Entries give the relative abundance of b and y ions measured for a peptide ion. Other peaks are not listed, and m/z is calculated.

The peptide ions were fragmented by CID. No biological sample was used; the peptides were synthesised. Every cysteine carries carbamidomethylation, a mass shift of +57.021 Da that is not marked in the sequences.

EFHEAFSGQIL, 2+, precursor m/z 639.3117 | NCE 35
- 245.186 14 <y2>
- 277.118 1 <b2>
- 373.245 1 <y3>
- 381.166 1 <b6^2+>
- 414.177 3 <b3>
- 430.266 3 <y4>
- 453.193 2 <b8^2+>
- 501.256 4 <y9^2+>
- 517.222 38 <b9^2+>
- 517.298 38 <y5>
- 543.220 2 <b4>
- 573.764 100 <b10^2+>
- 614.257 7 <b5>
- 664.366 3 <y6>
- 735.404 3 <y7>
- 761.325 10 <b6>
- 848.357 7 <b7>
- 864.446 5 <y8>
- 905.379 3 <b8>
- 1001.505 2 <y9>
- 1033.437 37 <b9>
- 1146.521 5 <b10>
- 1148.573 1 <y10>

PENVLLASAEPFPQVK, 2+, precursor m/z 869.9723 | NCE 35
- 246.181 1 <y2>
- 341.146 10 <b3>
- 374.240 1 <y3>
- 440.214 16 <b4>
- 458.250 1 <y8^2+>
- 471.293 34 <y4>
- 537.285 2 <y10^2+>
- 553.298 16 <b5>
- 593.827 1 <y11^2+>
- 618.361 2 <y5>
- 650.369 3 <y12^2+>
- 666.382 30 <b6>
- 715.414 78 <y6>
- 737.419 35 <b7>
- 821.446 1 <y15^2+>
- 824.451 16 <b8>
- 844.456 47 <y7>
- 895.488 11 <b9>
- 915.493 41 <y8>
- 1002.525 97 <y9>
- 1024.531 44 <b10>
- 1073.563 100 <y10>
- 1121.584 2 <b11>
- 1186.647 58 <y11>
- 1268.652 29 <b12>
- 1299.731 33 <y12>
- 1365.705 1 <b13>
- 1398.799 3 <y13>
- 1493.763 4 <b14>
- 1512.842 4 <y14>
- 1592.832 11 <b15>
- 1641.885 1 <y15>

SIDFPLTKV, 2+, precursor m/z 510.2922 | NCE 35
- 201.123 27 <b2>
- 246.181 9 <y2>
- 279.186 1 <y5^2+>
- 316.150 20 <b3>
- 347.229 5 <y3>
- 410.234 2 <y7^2+>
- 451.753 24 <b8^2+>
- 460.313 3 <y4>
- 463.219 19 <b4>
- 466.776 2 <y8^2+>
- 557.366 31 <y5>
- 560.271 1 <b5>
- 673.356 5 <b6>
- 704.434 24 <y6>
- 774.403 15 <b7>
- 819.461 100 <y7>
- 902.498 12 <b8>
- 932.545 1 <y8>

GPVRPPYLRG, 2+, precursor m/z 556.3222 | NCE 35
- 155.081 1 <b2>
- 232.140 1 <y2>
- 254.150 6 <b3>
- 254.156 6 <b5^2+>
- 303.174 1 <y5^2+>
- 345.224 2 <y3>
- 351.700 4 <y6^2+>
- 384.214 4 <b7^2+>
- 410.251 35 <b4>
- 429.751 5 <y7^2+>
- 440.756 9 <b8^2+>
- 479.285 6 <y8^2+>
- 507.304 9 <b5>
- 508.288 8 <y4>
- 518.806 51 <b9^2+>
- 527.811 60 <y9^2+>
- 604.357 3 <b6>
- 605.341 8 <y5>
- 702.393 100 <y6>
- 767.420 18 <b7>
- 858.494 3 <y7>
- 880.504 14 <b8>
- 957.563 1 <y8>
- 1054.616 1 <y9>

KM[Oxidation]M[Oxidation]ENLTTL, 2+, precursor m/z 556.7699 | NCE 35
- 233.150 48 <y2>
- 276.138 1 <b2>
- 334.197 18 <y3>
- 390.175 3 <b6^2+>
- 423.173 3 <b3>
- 440.699 11 <b7^2+>
- 447.281 8 <y4>
- 491.223 68 <b8^2+>
- 666.259 8 <b5>
- 690.367 2 <y6>
- 779.343 48 <b6>
- 837.402 3 <y7>
- 880.390 100 <b7>
- 981.438 13 <b8>
- 984.438 1 <y8>

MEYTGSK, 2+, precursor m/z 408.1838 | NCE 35
- 147.113 3 <y1>
- 234.145 2 <y2>
- 261.090 38 <b2>
- 278.142 1 <y5^2+>
- 291.166 3 <y3>
- 392.214 7 <y4>
- 424.154 2 <b3>
- 525.201 2 <b4>
- 555.277 100 <y5>
- 582.223 1 <b5>
- 669.255 4 <b6>
- 684.320 49 <y6>

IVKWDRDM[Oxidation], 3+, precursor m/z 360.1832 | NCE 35
- 166.053 2 <y1>
- 171.131 1 <b3^2+>
- 213.160 4 <b2>
- 219.094 1 <y3^2+>
- 264.171 1 <b4^2+>
- 276.608 1 <y4^2+>
- 281.080 1 <y2>
- 321.684 1 <b5^2+>
- 341.255 1 <b3>
- 369.647 1 <y5^2+>
- 399.735 2 <b6^2+>
- 433.695 57 <y6^2+>
- 437.181 1 <y3>
- 457.248 5 <b7^2+>
- 483.229 100 <y7^2+>
- 527.334 1 <b4>
- 552.208 1 <y4>
- 642.361 1 <b5>
- 738.288 5 <y5>
- 798.462 1 <b6>
- 866.383 1 <y6>